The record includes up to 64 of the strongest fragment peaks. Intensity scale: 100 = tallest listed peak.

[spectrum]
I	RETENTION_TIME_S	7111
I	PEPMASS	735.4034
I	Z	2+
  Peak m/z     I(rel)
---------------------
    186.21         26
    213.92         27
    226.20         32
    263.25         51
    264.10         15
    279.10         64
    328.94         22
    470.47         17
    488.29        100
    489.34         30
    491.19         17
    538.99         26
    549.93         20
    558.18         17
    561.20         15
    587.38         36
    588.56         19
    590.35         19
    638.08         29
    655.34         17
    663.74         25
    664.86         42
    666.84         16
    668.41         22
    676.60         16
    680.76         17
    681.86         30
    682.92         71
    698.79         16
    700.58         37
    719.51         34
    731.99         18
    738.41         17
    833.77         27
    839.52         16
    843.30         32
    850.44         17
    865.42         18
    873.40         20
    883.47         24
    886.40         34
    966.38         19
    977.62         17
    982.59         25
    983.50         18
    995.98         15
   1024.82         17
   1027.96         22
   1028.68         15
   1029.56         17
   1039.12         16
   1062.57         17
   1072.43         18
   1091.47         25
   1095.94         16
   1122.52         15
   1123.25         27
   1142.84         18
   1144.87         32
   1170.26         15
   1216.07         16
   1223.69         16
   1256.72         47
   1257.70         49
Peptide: NVDLNDVLVPKPF
Posterior probability: 99%
Modifications: none
Theoretical neutral mass: 1468.7926 Da
Mass error: -0.2 ppm
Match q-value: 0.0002
Species: Homo sapiens
Cleavage: one end was not made by the enzyme
Residues the ladder does not order: N1-V2, D3-L4, N5-V7, P10-K11, P12-F13
Peaks accounted for: y4 488.29; y2 263.25; y11 1256.72; y6 700.58; y5 587.38; y4 M+1 489.34; a2 186.21; b9 982.59; b8 883.47; b9 M+1 983.50; b8-18 865.42; b10-17 1062.57; y9 1028.68

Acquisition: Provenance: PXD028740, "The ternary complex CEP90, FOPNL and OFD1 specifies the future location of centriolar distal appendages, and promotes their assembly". Organism(s): Homo sapiens. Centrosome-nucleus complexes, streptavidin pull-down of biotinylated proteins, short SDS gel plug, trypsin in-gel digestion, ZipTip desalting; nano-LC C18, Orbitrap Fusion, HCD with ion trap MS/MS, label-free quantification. Experimental condition: strain: HEK293 Flp-In T-REx; material: centrosome-nucleus complexes; extract: streptavidin pull-down (BioID). Proteolysis: trypsin. The spectra come from Orbitrap Fusion, and fragmentation was by CID. MS2 resolution: low (0.5 m/z tolerance).